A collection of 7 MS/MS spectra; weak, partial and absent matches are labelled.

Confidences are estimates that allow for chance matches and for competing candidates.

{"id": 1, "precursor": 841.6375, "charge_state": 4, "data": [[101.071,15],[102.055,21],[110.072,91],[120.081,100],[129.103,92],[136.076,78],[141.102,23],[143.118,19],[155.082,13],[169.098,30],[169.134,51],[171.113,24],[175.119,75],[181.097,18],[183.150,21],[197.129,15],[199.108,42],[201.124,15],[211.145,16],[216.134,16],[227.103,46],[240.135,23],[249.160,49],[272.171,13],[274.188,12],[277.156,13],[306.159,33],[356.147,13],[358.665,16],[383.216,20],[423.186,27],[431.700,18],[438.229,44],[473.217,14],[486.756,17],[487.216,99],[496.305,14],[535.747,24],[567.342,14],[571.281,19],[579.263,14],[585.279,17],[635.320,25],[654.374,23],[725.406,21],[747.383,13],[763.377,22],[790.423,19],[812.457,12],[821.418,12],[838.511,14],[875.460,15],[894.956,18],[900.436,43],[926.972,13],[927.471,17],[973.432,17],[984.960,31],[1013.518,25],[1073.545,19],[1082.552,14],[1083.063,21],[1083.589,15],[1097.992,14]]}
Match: GRS(+79.97)VVHEQPVPEPEEEENEVIHQSIEMR, probability 0.90
Intensity explained: 40%
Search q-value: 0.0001
From protein: Uncharacterized protein (NCU00110, Q7RYL8)
Measured neutral mass: 3362.521 Da
Marked peaks: imm(Q) 101.071; imm(E) 102.055; imm(H) 110.072; y1 175.119; y2 306.159; internal EPE 356.147; b6^2 358.665; b7^2 423.186; b8-H3PO4^2 438.229; b9-H3PO4^2 486.756; b8^2 487.216; b9^2 535.747; b5 579.263; b10^2 585.279; y5 635.320; b7-H3PO4 747.383; y6 763.377; b8-H3PO4 875.460; y7 900.436; b8 973.432; y16^2 984.960; y8 1013.518; y18^2 1097.992

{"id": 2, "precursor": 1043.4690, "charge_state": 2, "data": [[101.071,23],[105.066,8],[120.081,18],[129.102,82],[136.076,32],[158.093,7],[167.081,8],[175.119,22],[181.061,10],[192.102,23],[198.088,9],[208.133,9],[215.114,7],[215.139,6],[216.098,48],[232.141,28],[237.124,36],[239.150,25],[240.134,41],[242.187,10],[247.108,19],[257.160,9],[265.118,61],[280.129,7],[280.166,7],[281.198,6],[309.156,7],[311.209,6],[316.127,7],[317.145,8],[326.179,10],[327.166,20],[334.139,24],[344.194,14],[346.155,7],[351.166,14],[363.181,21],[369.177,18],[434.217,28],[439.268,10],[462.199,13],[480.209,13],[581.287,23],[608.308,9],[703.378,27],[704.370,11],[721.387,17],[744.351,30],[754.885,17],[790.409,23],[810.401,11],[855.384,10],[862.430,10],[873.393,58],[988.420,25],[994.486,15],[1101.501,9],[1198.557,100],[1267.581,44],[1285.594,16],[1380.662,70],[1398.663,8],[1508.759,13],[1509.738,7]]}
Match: YTSQKLS(+79.97)PLDEYFAMGR, probability 0.99
Intensity explained: 72%
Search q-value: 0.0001
From protein: 5-methyltetrahydropteroyltriglutamate--homocysteine S-methyltransferase (met-8, Q1K5P6)
Measured neutral mass: 2084.923 Da
Marked peaks: imm(Q) 101.071; imm(F) 120.081; imm(Y) 136.076; y1-NH3 158.093; y1 175.119; internal SQ-H2O 198.088; y2-NH3 215.114; internal SQ 216.098; y2 232.141; a2 237.124; internal KL 242.187; b2-H2O 247.108; internal QK 257.160; b2 265.118; internal TSQ 317.145; b3-H2O 334.139; internal SQK 344.194; y3-NH3 346.155; y3 363.181; y4 434.217; b4-H2O 462.199; b4 480.209; y5 581.287; b5 608.308; b6-H2O 703.378; b6 721.387; y6 744.351; y13-H3PO4^2 754.885; b7-H3PO4 790.409; y7-H2O 855.384; y15-H3PO4^2 862.430; y7 873.393; y8 988.420; parent-H3PO4^2 994.486; y9 1101.501; y10 1198.557; y11-H3PO4 1267.581; y12-H3PO4 1380.662; y13-H3PO4 1508.759

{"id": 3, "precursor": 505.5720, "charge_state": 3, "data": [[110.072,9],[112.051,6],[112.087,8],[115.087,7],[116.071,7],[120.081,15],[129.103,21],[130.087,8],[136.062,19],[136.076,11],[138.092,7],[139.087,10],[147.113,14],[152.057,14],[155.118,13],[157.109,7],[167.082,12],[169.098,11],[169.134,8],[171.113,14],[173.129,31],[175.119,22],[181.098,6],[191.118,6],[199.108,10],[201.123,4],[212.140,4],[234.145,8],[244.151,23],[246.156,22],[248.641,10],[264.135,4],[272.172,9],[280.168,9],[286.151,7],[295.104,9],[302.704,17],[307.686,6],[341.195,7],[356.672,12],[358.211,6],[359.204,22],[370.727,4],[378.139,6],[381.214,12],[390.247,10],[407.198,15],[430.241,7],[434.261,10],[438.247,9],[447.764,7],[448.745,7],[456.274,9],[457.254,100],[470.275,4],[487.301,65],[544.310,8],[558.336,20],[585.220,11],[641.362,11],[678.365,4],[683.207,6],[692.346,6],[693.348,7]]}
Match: TPVT(+79.97)PTS(+79.97)IAPSRK, probability 0.50; alternatively T(+79.97)PVTPTS(+79.97)IAPSRK, probability 0.25; alternatively TPVT(+79.97)PT(+79.97)SIAPSRK, probability 0.10; alternatively T(+79.97)PVTPT(+79.97)SIAPSRK, probability 0.05
Too few site-determining ions to place the modification firmly.
From protein: Transmembrane protein (NCU03263, Q7SEG5)
Measured neutral mass: 1513.694 Da
Marked peaks (first sequence): imm(R-NH3) 112.087; y1-H2O 129.103; y1-NH3 130.087; y1 147.113; a2 171.113; b2-H2O 181.098; b2 199.108; y4^2 244.151; b3-H2O 280.168; internal PSR 341.195; y7-H3PO4^2 370.727; b4-H3PO4 381.214; y3 390.247; y4-NH3 470.275; y4 487.301; y5 558.336

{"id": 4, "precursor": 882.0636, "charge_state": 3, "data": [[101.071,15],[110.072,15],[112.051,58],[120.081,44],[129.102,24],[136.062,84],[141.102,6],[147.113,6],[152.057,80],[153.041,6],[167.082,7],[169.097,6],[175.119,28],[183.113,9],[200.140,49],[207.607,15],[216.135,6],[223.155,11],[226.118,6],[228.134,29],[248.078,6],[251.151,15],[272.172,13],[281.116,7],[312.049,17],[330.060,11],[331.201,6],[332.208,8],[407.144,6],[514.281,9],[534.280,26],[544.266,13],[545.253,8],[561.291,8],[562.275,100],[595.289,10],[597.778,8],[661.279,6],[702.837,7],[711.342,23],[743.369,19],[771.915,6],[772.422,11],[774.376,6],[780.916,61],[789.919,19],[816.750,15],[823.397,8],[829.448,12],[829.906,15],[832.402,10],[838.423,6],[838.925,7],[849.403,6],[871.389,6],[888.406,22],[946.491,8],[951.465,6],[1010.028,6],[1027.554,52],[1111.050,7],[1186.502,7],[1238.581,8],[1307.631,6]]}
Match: NLSDQSKDPS(+79.97)RAGT(+79.97)PTGGPSTVVGR, probability 0.90
Intensity explained: 21%
From protein: Uncharacterized protein (NCU02898, Q7SHK6)
Measured neutral mass: 2643.169 Da
Marked peaks: imm(Q) 101.071; y1 175.119; a2 200.140; b2 228.134; y11^2 514.281; y9 829.448; y17-H3PO4^2 829.906; parent-H3PO4^3 849.403; b8 888.406; y19-H3PO4^2 951.465; y11 1027.554

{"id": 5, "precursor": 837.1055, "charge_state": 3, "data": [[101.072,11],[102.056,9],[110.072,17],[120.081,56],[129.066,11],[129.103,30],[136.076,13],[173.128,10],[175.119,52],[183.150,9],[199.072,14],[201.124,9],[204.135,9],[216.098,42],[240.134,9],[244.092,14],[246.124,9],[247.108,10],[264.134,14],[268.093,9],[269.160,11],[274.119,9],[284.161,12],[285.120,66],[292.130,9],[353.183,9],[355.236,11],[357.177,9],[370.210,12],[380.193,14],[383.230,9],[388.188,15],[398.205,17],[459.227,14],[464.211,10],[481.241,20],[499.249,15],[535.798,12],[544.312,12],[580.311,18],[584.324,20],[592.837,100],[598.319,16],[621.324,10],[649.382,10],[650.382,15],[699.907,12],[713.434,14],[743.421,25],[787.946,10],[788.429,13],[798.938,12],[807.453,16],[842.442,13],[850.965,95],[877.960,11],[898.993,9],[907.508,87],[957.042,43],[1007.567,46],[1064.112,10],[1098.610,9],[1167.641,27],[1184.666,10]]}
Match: TNS(+79.97)LTVISQSTLPPPSRPQHLR, probability 0.99
Intensity explained: 66%
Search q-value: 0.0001
From protein: MADS-box MEF2 type transcription factor MIG1 (NCU02558, Q7SHQ7)
Measured neutral mass: 2508.295 Da
Marked peaks: imm(Q) 101.072; imm(H) 110.072; internal TV-CO 173.128; y1 175.119; b2-NH3 199.072; internal TV 201.124; b2 216.098; b3-H3PO4 285.120; b4-H3PO4 398.205; b5-H3PO4 499.249; y9-NH3^2 535.798; y9^2 544.312; y10-NH3^2 584.324; y10^2 592.837; b6-H3PO4 598.319; y11^2 649.382; y5 650.382; y12^2 699.907; y13^2 743.421; y14-NH3^2 798.938; y14^2 807.453; y15-NH3^2 842.442; y15^2 850.965; y16-NH3^2 898.993; y16^2 907.508; y17^2 957.042; y18^2 1007.567; y19^2 1064.112; y20-H3PO4^2 1098.610; y10-NH3 1167.641; y10 1184.666

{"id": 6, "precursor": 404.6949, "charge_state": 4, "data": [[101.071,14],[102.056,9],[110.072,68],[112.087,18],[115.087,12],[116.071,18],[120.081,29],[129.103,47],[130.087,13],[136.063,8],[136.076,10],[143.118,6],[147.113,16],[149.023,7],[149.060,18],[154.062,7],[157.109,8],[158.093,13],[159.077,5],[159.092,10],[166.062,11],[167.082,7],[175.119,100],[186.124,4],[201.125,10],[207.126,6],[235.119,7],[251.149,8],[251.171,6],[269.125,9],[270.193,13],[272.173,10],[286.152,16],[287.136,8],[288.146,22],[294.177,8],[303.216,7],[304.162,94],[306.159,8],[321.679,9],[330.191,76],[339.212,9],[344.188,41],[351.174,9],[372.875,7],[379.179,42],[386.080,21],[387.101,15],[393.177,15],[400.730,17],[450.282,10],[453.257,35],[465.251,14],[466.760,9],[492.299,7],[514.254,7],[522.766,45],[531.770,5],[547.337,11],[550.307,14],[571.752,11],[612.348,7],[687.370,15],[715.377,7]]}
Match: RIS(+79.97)NPHLEDAVER, probability 0.99
Intensity explained: 51%
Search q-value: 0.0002
From protein: Mannitol-1-phosphate 5-dehydrogenase (NCU07318, Q7SA44)
Measured neutral mass: 1614.750 Da
Marked peaks: imm(E) 102.056; imm(H) 110.072; imm(R-NH3) 112.087; y1-H2O 157.109; y1-NH3 158.093; y1 175.119; internal PH-CO 207.126; internal PH 235.119; internal HL 251.149; b2 270.193; y2-H2O 286.152; y2-NH3 287.136; y2 304.162; b3-H3PO4 339.212; b6-H3PO4^2 344.188; b6^2 393.177; b7-H3PO4^2 400.730; b4-H3PO4 453.257; b8-H3PO4^2 465.251; b9-H3PO4^2 522.766; b5-H3PO4 550.307; b9^2 571.752; b6-H3PO4 687.370

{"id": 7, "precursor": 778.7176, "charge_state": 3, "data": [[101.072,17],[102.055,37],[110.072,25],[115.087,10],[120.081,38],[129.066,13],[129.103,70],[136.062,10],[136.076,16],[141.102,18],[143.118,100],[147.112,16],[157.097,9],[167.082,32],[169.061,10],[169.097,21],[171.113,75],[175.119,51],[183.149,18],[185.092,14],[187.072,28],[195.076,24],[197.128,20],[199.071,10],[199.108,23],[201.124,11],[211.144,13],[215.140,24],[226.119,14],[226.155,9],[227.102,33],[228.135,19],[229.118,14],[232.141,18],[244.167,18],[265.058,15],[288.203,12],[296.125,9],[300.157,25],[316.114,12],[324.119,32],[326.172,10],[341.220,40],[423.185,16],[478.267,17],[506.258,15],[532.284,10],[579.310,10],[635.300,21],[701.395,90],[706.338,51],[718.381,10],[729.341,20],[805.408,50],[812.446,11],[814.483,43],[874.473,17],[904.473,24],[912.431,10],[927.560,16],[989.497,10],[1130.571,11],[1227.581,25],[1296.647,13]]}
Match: DTKPTNGLLPS(+79.97)PEVVAETTER, probability 0.50; alternatively DTKPT(+79.97)NGLLPSPEVVAETTER, probability 0.20; alternatively DT(+79.97)KPTNGLLPSPEVVAETTER, probability 0.20
Too few site-determining ions to place the modification firmly.
From protein: AMP-activated protein kinase glycogen-binding domain-containing protein (NCU06247, Q7SBR0)
Measured neutral mass: 2333.131 Da
Marked peaks (first sequence): imm(E) 102.055; y1 175.119; b2-H2O 199.071; y4 506.258; y5 635.300; y6 706.338; y7 805.408; y8 904.473; y10 1130.571; y12-H3PO4 1296.647

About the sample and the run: The origin of the sample is Neurospora crassa. Peptides were produced with trypsin as the protease. The instrument used was Q Exactive.